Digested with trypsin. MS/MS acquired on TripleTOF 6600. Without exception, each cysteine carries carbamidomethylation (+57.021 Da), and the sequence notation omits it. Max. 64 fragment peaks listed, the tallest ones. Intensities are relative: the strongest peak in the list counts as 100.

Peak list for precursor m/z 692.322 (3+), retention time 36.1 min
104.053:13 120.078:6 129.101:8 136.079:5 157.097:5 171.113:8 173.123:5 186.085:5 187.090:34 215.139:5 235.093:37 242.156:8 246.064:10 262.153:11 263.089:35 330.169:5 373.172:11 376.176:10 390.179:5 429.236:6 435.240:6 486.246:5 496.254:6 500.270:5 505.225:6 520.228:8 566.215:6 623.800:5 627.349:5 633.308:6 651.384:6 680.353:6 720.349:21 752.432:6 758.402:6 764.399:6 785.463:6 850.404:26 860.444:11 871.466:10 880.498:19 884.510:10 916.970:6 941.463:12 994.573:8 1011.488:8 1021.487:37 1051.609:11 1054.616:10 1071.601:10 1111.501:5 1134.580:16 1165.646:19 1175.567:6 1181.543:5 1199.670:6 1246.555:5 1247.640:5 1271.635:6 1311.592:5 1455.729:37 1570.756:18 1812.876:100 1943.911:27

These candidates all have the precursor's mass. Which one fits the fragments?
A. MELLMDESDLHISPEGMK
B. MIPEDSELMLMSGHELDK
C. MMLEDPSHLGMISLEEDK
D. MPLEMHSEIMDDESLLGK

Candidate C.

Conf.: near certain
Marked peaks: y4 (520.228); y5 (633.308); y6 (720.349); y9 (1021.487); y10 (1134.580); y11 (1271.635); y13 (1455.729); y14 (1570.756); y15 2+ (850.404); y16 (1812.876); y17 (1943.911); b2 (263.089); b3 (376.176); b4 (505.225); b10 (1111.501); y3-H2O (373.172); y3-H2O 2+ (187.090); a2 (235.093); LG internal (171.113); SLE internal (330.169); PSHL internal (435.240); Imm-M (104.053)